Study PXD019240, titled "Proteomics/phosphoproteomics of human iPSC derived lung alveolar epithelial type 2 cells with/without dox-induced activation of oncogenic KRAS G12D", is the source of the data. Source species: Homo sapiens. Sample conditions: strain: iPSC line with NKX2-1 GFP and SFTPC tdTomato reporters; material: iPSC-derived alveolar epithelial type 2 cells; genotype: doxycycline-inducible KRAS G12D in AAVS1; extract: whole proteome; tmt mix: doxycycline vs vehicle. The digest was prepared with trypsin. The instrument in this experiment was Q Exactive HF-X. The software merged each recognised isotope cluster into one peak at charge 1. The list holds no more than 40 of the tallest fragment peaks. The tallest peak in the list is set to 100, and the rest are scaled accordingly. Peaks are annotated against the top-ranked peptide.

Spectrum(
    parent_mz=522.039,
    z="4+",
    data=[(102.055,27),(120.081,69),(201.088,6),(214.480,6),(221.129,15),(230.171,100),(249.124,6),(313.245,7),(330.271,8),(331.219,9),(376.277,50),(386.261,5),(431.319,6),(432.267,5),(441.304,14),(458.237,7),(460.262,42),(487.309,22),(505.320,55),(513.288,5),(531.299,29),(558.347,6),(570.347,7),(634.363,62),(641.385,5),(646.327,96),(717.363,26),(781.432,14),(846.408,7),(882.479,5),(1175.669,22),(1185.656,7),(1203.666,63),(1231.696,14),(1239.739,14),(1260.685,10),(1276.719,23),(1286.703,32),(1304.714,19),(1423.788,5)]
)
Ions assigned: 376.28 y1 | 505.32 y2 | 634.36 y3 | 781.43 y4 | 882.48 y5 | 1239.74 y6 | 331.22 b1 | 460.26 b2 | 531.30 b3 | 646.33 b4 | 717.36 b5 | 846.41 b6 | 1203.67 b7 | 1304.71 b8 | 487.31 y2-H2O | 513.29 b3-H2O | 1185.66 b7-H2O | 1286.70 b8-H2O | 432.27 a2 | 1175.67 a7 | 1276.72 a8 | 201.09 int. EA | 221.13 int. TF-CO | 249.12 int. TF | 558.35 int. AEK[+229.1629] | 102.06 imm E | 120.08 imm F | 230.17 cleaved tag
Shortlist:
1. [+229.1629]-TEADAEK[+229.1629]TFEEK[+229.1629] [99%]
PTMs: a TMT 6/10/11-plex tag on the N-terminus, a TMT 6/10/11-plex tag on K7 and a TMT 6/10/11-plex tag on K12 | Matched intensity: 90% | Bonds covered: 11 of 11 | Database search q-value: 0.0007 | From protein: Nucleolin (NCL, P19338) | Protein positions: 438-449 | Residues whose order the peaks leave open: none